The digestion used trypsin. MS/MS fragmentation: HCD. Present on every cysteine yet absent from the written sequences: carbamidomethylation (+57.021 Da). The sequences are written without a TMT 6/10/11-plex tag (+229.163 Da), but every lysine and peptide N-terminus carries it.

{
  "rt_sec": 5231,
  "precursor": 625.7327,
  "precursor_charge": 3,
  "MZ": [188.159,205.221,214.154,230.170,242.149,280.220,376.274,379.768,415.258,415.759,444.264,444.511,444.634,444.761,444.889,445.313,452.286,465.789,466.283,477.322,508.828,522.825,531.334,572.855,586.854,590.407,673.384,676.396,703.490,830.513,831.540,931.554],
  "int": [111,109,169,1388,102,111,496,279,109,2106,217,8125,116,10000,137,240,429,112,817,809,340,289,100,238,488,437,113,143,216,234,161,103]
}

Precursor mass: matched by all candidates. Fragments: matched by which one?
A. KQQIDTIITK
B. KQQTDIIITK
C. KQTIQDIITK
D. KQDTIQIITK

Option D: KQDTIQIITK. Matches among the b and y ions: 5 for A, 5 for B, 5 for C and 11 for D.

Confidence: 0.99
Identified fragments: 376.274: y1, 477.322: y2, 590.407: y3, 703.490: y4, 831.540: y5, 830.513: b3, 415.759: b3++, 931.554: b4, 466.283: b4++, 522.825: b5++, 586.854: b6++, 230.170: intact tag